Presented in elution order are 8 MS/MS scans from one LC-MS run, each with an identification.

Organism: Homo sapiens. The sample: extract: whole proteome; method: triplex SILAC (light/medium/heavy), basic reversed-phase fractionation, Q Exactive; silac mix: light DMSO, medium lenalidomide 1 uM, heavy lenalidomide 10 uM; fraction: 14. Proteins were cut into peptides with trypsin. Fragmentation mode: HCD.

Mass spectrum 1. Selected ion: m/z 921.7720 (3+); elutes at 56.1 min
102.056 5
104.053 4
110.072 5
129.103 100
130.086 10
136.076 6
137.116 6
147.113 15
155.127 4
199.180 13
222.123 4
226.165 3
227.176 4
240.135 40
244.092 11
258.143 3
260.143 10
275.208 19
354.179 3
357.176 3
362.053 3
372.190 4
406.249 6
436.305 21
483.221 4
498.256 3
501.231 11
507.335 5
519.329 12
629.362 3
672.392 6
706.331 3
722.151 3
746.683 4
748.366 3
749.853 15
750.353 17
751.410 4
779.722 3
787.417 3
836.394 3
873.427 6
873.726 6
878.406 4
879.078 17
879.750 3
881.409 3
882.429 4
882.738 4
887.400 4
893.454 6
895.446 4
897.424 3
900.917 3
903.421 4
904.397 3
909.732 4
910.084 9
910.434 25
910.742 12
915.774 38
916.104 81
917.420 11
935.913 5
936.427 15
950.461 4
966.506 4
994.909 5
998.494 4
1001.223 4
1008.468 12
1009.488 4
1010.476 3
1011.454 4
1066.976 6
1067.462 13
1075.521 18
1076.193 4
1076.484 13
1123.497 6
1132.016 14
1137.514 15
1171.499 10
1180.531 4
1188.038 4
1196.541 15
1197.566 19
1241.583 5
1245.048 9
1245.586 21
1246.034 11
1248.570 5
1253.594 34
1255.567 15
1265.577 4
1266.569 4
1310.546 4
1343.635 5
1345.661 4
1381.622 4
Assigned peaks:
102.056	a1
104.053	imm M
129.103	y1-H2O
130.086	y1-NH3
147.113	y1
240.135	b2-H2O
244.092	int. NE
258.143	b2
260.143	int. MK
275.208	y2
354.179	b3-H2O
357.176	int. NEI
372.190	b3
406.249	y3
483.221	b4-H2O
498.256	b8-NH3²⁺
501.231	b4
519.329	y4
749.853	b12²⁺
750.353	b12²⁺ iso1
878.406	b14²⁺
893.454	y7
915.774	precursor-H2O³⁺
916.104	precursor-NH3³⁺
935.913	b15²⁺
1008.468	y8
1011.454	y16²⁺
1066.976	y17-NH3²⁺
1123.497	y18-NH3²⁺
1132.016	y18²⁺
1137.514	y9
1188.038	y19-NH3²⁺
1196.541	y19²⁺
1245.048	b20²⁺
1248.570	y10-NH3
1253.594	y20²⁺
1265.577	y10
Candidates, best first:
1) EKNEIQNRLEEDQEDMNELMKK [very strong]
Theoretical neutral mass: 2762.2851 Da; Share of listed intensity explained: 56%; Bond coverage: 12 of 21; Precursor neutral mass: 2762.294 Da

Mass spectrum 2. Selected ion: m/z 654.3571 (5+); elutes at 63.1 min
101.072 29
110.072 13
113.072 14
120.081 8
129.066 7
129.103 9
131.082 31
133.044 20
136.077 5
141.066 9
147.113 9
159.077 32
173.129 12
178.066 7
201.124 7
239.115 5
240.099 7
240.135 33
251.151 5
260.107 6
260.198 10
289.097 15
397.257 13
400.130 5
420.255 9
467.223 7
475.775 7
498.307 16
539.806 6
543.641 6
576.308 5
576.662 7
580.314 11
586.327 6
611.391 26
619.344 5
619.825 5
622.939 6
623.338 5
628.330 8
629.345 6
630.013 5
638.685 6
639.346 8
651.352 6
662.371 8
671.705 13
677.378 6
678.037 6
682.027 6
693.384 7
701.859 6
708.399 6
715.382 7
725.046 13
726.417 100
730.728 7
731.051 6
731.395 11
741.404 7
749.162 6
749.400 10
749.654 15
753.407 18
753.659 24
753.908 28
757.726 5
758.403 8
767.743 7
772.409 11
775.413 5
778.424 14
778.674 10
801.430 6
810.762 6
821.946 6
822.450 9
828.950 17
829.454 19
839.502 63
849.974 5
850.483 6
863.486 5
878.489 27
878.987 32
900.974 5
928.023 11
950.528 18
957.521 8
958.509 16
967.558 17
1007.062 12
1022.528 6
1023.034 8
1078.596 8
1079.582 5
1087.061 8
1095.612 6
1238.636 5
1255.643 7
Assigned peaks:
101.072	imm Q
110.072	imm H
129.103	y1-H2O
131.082	a2
133.044	imm C(cam)
141.066	b2-H2O
147.113	y1
159.077	b2
173.129	int. TV-CO
201.124	int. TV
239.115	int. TH
240.135	b3-H2O
251.151	int. HL
260.107	int. VC(+57.02)
260.198	y2
289.097	int. C(+57.02)Q
397.257	y3
420.255	y7²⁺
467.223	int. DLTH
475.775	y8-NH3²⁺
498.307	y4
539.806	y9-NH3²⁺
611.391	y5
619.825	y10-NH3²⁺
628.330	y10²⁺
638.685	b18³⁺
671.705	b19³⁺
708.399	y6-H2O
725.046	b20³⁺
726.417	y6
767.743	b21³⁺
801.430	b15²⁺
839.502	y7
900.974	b17²⁺
950.528	y8-NH3
957.521	b18²⁺
967.558	y8
1007.062	b19²⁺
1078.596	y9-NH3
1087.061	b20²⁺
1095.612	y9
1238.636	y10-NH3
1255.643	y10
Candidates, best first:
1) GTVGSILDRKDETKTQAIVC(+57.02)QQLDLTHLK [very strong]
Theoretical neutral mass: 3266.7293 Da; Share of listed intensity explained: 55%; Bond coverage: 14 of 28; Precursor neutral mass: 3266.749 Da

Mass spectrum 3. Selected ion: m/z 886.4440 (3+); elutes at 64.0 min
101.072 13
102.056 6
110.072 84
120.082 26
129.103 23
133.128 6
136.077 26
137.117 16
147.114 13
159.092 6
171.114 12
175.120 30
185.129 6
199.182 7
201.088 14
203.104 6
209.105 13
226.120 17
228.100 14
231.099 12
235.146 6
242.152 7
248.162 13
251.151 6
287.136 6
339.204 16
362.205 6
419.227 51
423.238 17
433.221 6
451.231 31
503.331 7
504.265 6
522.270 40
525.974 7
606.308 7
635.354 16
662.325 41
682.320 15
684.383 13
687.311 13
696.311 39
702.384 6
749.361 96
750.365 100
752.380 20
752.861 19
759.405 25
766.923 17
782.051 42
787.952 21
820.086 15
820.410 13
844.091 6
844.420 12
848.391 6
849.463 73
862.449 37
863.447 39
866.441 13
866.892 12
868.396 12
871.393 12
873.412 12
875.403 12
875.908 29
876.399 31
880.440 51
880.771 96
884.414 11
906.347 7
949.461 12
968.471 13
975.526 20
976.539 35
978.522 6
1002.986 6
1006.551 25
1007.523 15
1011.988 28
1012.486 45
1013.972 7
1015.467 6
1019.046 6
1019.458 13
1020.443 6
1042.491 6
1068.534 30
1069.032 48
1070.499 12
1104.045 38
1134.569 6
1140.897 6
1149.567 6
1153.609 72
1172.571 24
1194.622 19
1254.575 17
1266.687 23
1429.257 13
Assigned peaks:
102.056	a1
110.072	imm H
120.082	imm F
175.120	y1
201.088	b2
226.120	b4²⁺
423.238	a4
433.221	b4-H2O
451.231	b4
503.331	y4
504.265	b5-H2O
522.270	b5
635.354	b6
687.311	b14-H2O²⁺
696.311	b14²⁺
702.384	y11²⁺
752.861	b15²⁺
759.405	y13²⁺
782.051	y21³⁺
880.440	precursor-H2O³⁺
880.771	precursor-NH3³⁺
968.471	y17²⁺
1002.986	y18-H2O²⁺
1006.551	y8
1011.988	y18²⁺
1012.486	y18²⁺ iso1
1068.534	y19²⁺
1069.032	y19²⁺ iso1
1104.045	y20²⁺
1153.609	y9
1172.571	y21²⁺
1254.575	b13
1266.687	y10
Candidates, best first:
1) EAIHALSSSEDGGHIFC(+57.02)TLESLKR [very strong]
Theoretical neutral mass: 2656.2915 Da; Share of listed intensity explained: 45%; Bond coverage: 13 of 23; Precursor neutral mass: 2656.310 Da

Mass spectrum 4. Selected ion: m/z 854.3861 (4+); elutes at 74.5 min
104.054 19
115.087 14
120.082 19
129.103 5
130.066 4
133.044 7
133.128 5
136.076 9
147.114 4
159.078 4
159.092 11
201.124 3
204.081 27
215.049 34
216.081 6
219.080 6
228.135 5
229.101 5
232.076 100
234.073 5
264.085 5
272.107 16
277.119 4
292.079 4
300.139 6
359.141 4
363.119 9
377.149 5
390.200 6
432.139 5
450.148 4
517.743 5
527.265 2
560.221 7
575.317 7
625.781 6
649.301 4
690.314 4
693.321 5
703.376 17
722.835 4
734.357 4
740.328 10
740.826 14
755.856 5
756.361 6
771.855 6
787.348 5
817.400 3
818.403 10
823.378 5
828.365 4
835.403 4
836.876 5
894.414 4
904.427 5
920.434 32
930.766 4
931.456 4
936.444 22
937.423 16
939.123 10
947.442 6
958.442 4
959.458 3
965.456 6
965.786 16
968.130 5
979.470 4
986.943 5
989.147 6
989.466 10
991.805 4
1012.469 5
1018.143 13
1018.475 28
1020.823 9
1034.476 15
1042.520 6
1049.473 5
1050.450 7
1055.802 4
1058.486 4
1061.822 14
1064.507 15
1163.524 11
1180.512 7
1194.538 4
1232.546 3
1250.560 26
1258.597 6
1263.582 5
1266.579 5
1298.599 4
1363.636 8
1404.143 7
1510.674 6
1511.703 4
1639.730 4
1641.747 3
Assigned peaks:
104.054	imm M
120.082	imm F
129.103	y1-H2O
130.066	y2-NH3²⁺
133.044	imm C(cam)
147.114	y1
159.078	int. SA
159.092	imm W
201.124	int. LS
204.081	a2
219.080	int. MS
228.135	int. NL
232.076	b2
264.085	int. C(+57.02)M-CO
277.119	int. FE
292.079	int. C(+57.02)M
363.119	b3
377.149	int. MSAS
390.200	y3
432.139	b4-H2O
450.148	b4
517.743	y10²⁺
575.317	y5
625.781	y12²⁺
703.376	y7
755.856	y14²⁺
756.361	y14²⁺ iso1
818.403	y8
936.444	y26³⁺
947.442	y9
965.456	y27³⁺
965.786	y27³⁺ iso1
986.943	y17²⁺
1018.143	y29³⁺
1018.475	y29³⁺ iso1
1034.476	y10
1061.822	y30³⁺
1163.524	y11
1194.538	y21²⁺
1232.546	y12-H2O
1250.560	y12
1298.599	y23²⁺
1363.636	y13
1404.143	y26²⁺
1639.730	y15
Candidates, best first:
1) AC(+57.02)MSASPGGAHSNLTWFEFLSESEDGAGKNEK [very strong]
Theoretical neutral mass: 3413.4929 Da; Share of listed intensity explained: 56%; Bond coverage: 20 of 31; Precursor neutral mass: 3413.515 Da

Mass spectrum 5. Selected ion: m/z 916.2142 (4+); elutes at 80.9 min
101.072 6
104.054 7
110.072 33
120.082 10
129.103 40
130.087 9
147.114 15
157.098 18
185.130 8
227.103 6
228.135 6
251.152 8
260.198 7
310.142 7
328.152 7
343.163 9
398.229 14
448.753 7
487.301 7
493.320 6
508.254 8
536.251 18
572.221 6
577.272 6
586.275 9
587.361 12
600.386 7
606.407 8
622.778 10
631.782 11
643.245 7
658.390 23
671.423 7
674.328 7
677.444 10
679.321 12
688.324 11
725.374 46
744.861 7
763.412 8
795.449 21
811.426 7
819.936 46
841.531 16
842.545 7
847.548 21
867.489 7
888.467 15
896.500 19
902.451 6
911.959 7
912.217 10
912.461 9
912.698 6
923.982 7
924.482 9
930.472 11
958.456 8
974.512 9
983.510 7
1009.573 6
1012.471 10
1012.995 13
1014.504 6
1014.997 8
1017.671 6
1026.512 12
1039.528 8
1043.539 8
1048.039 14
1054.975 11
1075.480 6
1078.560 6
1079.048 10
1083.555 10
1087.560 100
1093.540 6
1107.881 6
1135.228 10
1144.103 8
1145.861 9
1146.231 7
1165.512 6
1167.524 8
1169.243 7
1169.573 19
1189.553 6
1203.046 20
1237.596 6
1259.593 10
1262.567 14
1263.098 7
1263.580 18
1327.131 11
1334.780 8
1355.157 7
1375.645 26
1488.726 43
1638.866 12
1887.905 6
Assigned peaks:
101.072	imm Q
104.054	imm M
110.072	imm H
120.082	imm F
129.103	a2
130.087	y1-NH3
147.114	y1
157.098	b2
227.103	int. PE
228.135	b3
260.198	y2
310.142	int. PET-H2O
328.152	int. PET
343.163	b4
398.229	y7²⁺
448.753	y8²⁺
536.251	int. PETAH
622.778	b11-H2O²⁺
631.782	b11²⁺
658.390	y6
679.321	b12-H2O²⁺
688.324	b12²⁺
725.374	y20³⁺
744.861	b13²⁺
795.449	y7
811.426	y15-NH3²⁺
819.936	y15²⁺
888.467	y16²⁺
896.500	y8
911.959	precursor-NH3⁴⁺
912.217	precursor-NH3⁴⁺ iso1
912.461	precursor-NH3⁴⁺ iso2
923.982	y17²⁺
924.482	y17²⁺ iso1
974.512	y18²⁺
1078.560	y20-H2O²⁺
1079.048	y20-NH3²⁺
1087.560	y20²⁺
1144.103	y21²⁺
1169.243	y31³⁺
1169.573	y31³⁺ iso1
1262.567	b11
1263.098	b23²⁺
1263.580	b11 iso1
1327.131	b24²⁺
1375.645	b12
1488.726	b13
1638.866	y15
Candidates, best first:
1) GVADMLEREC(+57.02)TLLPETAHPDAAFQLTHAAQQLK [very strong]
Theoretical neutral mass: 3660.8029 Da; Share of listed intensity explained: 64%; Bond coverage: 17 of 32; Precursor neutral mass: 3660.828 Da

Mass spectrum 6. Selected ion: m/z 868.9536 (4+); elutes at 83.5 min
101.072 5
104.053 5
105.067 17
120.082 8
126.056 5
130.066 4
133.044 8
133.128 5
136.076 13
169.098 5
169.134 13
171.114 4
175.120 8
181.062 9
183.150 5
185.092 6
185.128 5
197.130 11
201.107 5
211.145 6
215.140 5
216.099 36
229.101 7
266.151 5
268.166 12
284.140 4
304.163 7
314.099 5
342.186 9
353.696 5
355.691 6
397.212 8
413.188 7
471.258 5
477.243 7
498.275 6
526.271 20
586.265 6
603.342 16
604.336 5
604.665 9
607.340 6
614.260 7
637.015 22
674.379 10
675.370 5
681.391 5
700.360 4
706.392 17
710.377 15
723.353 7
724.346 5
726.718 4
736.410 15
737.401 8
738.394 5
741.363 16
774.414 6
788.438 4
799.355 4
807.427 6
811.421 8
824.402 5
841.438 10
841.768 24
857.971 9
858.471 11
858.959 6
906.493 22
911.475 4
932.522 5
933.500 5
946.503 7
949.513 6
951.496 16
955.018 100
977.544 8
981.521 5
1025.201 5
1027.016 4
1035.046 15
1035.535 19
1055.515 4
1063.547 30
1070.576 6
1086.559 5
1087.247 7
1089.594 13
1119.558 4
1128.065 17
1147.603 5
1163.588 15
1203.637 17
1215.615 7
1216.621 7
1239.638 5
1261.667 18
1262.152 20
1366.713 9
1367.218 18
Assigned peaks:
101.072	imm Q
104.053	imm M
133.044	imm C(cam)
169.098	int. PA
169.134	int. PV-CO
171.114	int. VA
175.120	y1
183.150	int. LP-CO
185.092	int. PS
185.128	int. AL
197.130	int. PV
201.107	int. PM-CO
211.145	int. LP
215.140	int. LT
216.099	b2
229.101	int. PM
266.151	int. PPA
268.166	int. PVA
304.163	y2
342.186	int. PML
397.212	int. PVAE
413.188	int. PSPM
526.271	int. PSPML
604.665	y15³⁺
614.260	int. PVAEGC(+57.02)
637.015	y16³⁺
723.353	b7-H2O
724.346	b7-NH3
741.363	b7
841.438	y22³⁺
841.768	y22³⁺ iso1
857.971	y14²⁺
858.471	y14²⁺ iso1
906.493	y15²⁺
911.475	y24³⁺
933.500	b9-H2O
946.503	y16-NH3²⁺
951.496	b9
955.018	y16²⁺
1025.201	y27³⁺
1035.046	y17²⁺
1063.547	y18²⁺
1086.559	y29³⁺
1119.558	y19-NH3²⁺
1128.065	y19²⁺
1147.603	b11
1163.588	y20²⁺
1203.637	y9
1366.713	y24²⁺
1367.218	y24²⁺ iso1
Candidates, best first:
1) SQPSPMLPLPVAEGC(+57.02)PPPALTEEMLLKREER [strong]
Theoretical neutral mass: 3471.7564 Da; Share of listed intensity explained: 61%; Bond coverage: 14 of 30; Precursor neutral mass: 3471.785 Da

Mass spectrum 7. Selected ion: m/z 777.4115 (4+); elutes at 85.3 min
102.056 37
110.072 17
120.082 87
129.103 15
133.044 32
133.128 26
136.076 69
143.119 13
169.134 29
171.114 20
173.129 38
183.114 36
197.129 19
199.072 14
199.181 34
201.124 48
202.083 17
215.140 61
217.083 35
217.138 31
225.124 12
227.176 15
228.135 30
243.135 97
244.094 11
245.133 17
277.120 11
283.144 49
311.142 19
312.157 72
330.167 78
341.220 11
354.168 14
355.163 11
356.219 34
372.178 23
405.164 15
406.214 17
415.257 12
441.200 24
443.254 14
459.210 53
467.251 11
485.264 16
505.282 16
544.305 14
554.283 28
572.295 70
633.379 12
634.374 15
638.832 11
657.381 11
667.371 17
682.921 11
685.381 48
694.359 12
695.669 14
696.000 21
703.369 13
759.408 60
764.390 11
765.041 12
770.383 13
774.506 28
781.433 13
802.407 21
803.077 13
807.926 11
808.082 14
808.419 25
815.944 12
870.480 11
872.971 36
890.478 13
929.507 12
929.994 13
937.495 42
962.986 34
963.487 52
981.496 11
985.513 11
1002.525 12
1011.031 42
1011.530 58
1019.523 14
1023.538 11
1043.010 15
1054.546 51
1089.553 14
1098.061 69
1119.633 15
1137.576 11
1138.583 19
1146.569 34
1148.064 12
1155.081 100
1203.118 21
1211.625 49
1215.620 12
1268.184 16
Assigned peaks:
102.056	imm E
120.082	imm F
129.103	y1-H2O
173.129	a2
183.114	b2-H2O
199.072	int. SE-H2O
199.181	int. II-CO
201.124	b2
202.083	int. NS
215.140	int. EL-CO
217.083	int. SE
225.124	int. EL-H2O
227.176	int. II
228.135	int. IN
243.135	int. EL
244.094	int. EN
277.120	int. FE
312.157	b3-H2O
330.167	b3
341.220	int. IIN
354.168	int. ELE-H2O
356.219	int. LEI
372.178	int. ELE
406.214	y3
415.257	a4
443.254	b4
459.210	int. SELE
485.264	int. ELEI
505.282	y4
544.305	y13³⁺
554.283	b5-H2O
572.295	b5
633.379	y5
638.832	y10²⁺
657.381	a6
667.371	b6-H2O
685.381	b6
694.359	y11-NH3²⁺
703.369	y17³⁺
759.408	y12²⁺
770.383	y19³⁺
808.082	y20³⁺
808.419	y20³⁺ iso1
815.944	y13²⁺
872.971	y14²⁺
890.478	y7
937.495	y15²⁺
1002.525	y16-NH3²⁺
1011.031	y16²⁺
1011.530	y16²⁺ iso1
1019.523	y8
1054.546	y17²⁺
1089.553	y18-NH3²⁺
1098.061	y18²⁺
1146.569	y19-NH3²⁺
1155.081	y19²⁺
1203.118	y20-NH3²⁺
1211.625	y20²⁺
1215.620	b11-H2O
Candidates, best first:
1) ISELEIINSSFENILQEKEQEKVQMK [very strong]
Theoretical neutral mass: 3105.5904 Da; Share of listed intensity explained: 70%; Bond coverage: 19 of 25; Precursor neutral mass: 3105.617 Da

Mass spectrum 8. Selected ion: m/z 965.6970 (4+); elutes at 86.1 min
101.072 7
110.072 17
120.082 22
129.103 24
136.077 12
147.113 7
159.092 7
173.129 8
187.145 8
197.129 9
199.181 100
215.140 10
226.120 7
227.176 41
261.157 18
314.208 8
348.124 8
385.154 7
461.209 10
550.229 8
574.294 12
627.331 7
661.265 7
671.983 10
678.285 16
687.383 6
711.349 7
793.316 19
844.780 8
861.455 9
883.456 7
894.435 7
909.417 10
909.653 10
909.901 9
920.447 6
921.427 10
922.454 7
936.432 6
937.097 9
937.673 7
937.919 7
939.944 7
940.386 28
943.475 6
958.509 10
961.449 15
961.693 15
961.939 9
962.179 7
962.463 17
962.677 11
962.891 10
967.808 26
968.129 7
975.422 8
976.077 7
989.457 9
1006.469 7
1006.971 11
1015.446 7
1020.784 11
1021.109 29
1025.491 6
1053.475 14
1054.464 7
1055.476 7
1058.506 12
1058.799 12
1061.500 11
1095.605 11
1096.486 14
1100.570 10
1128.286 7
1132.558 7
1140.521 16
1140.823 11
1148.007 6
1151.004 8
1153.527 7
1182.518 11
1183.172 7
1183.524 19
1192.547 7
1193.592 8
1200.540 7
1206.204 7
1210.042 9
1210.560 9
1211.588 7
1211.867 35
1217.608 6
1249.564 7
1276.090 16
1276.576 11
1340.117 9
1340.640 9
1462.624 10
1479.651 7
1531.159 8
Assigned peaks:
101.072	imm Q
110.072	imm H
120.082	imm F
129.103	y1-H2O
136.077	imm Y
147.113	y1
199.181	a2
227.176	b2
261.157	y2
314.208	b3
348.124	int. SEM
461.209	int. LSEM
550.229	y4
574.294	b5
661.265	y5-NH3
678.285	y5
687.383	b6
793.316	y6
920.447	y14²⁺
936.432	b24³⁺
940.386	y7
961.449	precursor-NH3⁴⁺
961.693	precursor-NH3⁴⁺ iso1
961.939	precursor-NH3⁴⁺ iso2
1006.469	y16²⁺
1006.971	y16²⁺ iso1
1020.784	y25³⁺
1053.475	y8
1055.476	y17-NH3²⁺
1061.500	b27³⁺
1100.570	b9
1151.004	y19²⁺
1153.527	b20²⁺
1182.518	y9
1200.540	b30³⁺
1210.042	b21²⁺
1211.867	y30³⁺
1249.564	y31³⁺
Candidates, best first:
1) LLSEMLLHYSQEDSSDGDRELMKELFDQC(+57.02)ENK [very strong]
Theoretical neutral mass: 3858.7387 Da; Share of listed intensity explained: 49%; Bond coverage: 20 of 31; Precursor neutral mass: 3858.759 Da